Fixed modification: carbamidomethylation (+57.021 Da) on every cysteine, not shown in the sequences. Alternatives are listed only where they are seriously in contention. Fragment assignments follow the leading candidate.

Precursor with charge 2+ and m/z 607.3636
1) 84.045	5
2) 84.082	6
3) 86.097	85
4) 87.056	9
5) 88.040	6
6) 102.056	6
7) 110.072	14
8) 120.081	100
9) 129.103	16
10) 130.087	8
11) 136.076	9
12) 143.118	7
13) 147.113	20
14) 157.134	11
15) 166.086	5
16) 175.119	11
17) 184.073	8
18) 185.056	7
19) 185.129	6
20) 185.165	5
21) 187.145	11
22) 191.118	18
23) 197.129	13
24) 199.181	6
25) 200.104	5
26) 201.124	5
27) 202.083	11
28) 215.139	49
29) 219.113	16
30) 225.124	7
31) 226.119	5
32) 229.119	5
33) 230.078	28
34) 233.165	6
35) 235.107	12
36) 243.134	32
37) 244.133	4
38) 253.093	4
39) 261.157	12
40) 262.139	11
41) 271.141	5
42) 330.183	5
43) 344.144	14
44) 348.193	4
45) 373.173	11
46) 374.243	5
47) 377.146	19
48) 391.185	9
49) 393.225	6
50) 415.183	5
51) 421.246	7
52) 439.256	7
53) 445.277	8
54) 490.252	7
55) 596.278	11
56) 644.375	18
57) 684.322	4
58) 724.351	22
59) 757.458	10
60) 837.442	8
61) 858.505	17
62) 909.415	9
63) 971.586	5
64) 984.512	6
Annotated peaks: 147.113 y1 | 261.157 y2 | 374.243 y3 | 445.277 y4 | 644.375 y6 | 757.458 y7 | 858.505 y8 | 971.586 y9 | 243.134 b2 | 129.103 y1-H2O | 130.087 y1-NH3 | 244.133 y2-NH3 | 421.246 y8-NH3²⁺ | 225.124 b2-H2O | 439.256 b4-H2O | 102.056 a1 | 215.139 a2 | 271.141 int(AQA) | 84.045 immonium E-H2O | 84.082 immonium K-NH3 | 86.097 immonium L/I | 87.056 immonium N
Putative peptide: ELITLAQALNK (0.99)
Modified residues: none
Formula: C54H96N14O17
Precursor mass error: +4.0 ppm
Intensity explained: 41%
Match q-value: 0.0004
Source protein: HEAT repeat-containing protein 1 homolog (toe-1, Q23495)
Residues: 1068-1078
Stretches of unproven order: E1-L2, A6-Q7
Probably mixed in: NDFISFVEDK, 2+, precursor 607.29. Ions: 230.078 b2 | 262.139 y2 | 377.146 b3 | 391.185 y3 | 490.252 y4 | 724.351 y6 | 837.442 y7

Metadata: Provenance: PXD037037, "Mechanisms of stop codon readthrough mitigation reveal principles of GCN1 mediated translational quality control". The study covers Caenorhabditis elegans and Homo sapiens. Peptides were produced with trypsin as the protease. The peptide ions were fragmented by HCD; the mass spectrometer was Q Exactive HF.